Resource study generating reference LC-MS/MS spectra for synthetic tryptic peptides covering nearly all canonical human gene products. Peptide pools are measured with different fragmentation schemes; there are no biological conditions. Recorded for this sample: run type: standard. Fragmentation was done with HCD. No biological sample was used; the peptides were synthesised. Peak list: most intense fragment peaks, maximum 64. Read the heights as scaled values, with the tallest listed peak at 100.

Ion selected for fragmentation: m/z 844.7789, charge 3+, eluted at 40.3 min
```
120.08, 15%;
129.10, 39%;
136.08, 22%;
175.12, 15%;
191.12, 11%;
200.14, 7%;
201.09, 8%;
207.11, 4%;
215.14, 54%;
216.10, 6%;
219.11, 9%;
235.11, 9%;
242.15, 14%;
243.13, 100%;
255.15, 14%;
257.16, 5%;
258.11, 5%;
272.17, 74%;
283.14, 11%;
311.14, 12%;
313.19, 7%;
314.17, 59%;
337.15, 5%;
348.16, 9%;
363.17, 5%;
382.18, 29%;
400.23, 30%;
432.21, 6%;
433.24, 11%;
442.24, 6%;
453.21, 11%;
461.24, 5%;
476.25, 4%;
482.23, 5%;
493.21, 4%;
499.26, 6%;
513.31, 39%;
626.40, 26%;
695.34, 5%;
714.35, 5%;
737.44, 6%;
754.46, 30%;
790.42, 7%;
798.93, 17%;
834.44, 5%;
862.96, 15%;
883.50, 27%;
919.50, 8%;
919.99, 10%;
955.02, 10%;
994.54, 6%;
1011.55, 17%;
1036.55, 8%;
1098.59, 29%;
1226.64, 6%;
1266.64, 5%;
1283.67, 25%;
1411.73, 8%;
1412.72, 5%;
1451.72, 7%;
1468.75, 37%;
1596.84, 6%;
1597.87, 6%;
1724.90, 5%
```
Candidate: LEAFYALGAKGQGQSQEQILQPR
Confidence: 0.99
Other contenders: none close
Modifications: none
Chemical formula: C112H178N32O35
Error: +0.6 ppm
Residues the ladder does not order: L1-E2
Interpreted peaks:
```
120.08, 15% F immonium;
129.10, 39% ?;
136.08, 22% Y immonium;
175.12, 15% y1;
191.12, 11% int. AF-CO;
200.14, 7% int. AK;
201.09, 8% int. EA;
207.11, 4% int. YA-CO;
215.14, 54% a2;
216.10, 6% int. QS;
219.11, 9% int. AF;
235.11, 9% int. YA;
242.15, 14% int. QI;
243.13, 100% b2;
255.15, 14% y2-NH3;
257.16, 5% y4++;
258.11, 5% int. QE;
272.17, 74% y2;
283.14, 11% int. FY-CO;
311.14, 12% int. FY;
313.19, 7% int. ALGA;
314.17, 59% b3;
337.15, 5% ?;
348.16, 9% int. EAF;
363.17, 5% ?;
382.18, 29% int. AFY;
400.23, 30% y3;
432.21, 6% ?;
433.24, 11% y7-H2O++;
442.24, 6% ?;
453.21, 11% int. AFYA;
461.24, 5% b4;
476.25, 4% ?;
482.23, 5% ?;
493.21, 4% ?;
499.26, 6% ?;
513.31, 39% y4;
626.40, 26% y5;
695.34, 5% b6;
714.35, 5% ?;
737.44, 6% y6-NH3;
754.46, 30% y6;
790.42, 7% b7-H2O;
798.93, 17% y14++;
834.44, 5% y15++;
862.96, 15% y16++;
883.50, 27% y7;
919.50, 8% y17++;
919.99, 10% ?;
955.02, 10% y18++;
994.54, 6% y8-NH3;
1011.55, 17% y8;
1036.55, 8% y19++;
1098.59, 29% y9;
1226.64, 6% y10;
1266.64, 5% y11-NH3;
1283.67, 25% y11;
1411.73, 8% y12;
1412.72, 5% ?;
1451.72, 7% y13-NH3;
1468.75, 37% y13;
1596.84, 6% y14;
1597.87, 6% ?;
1724.90, 5% y16
```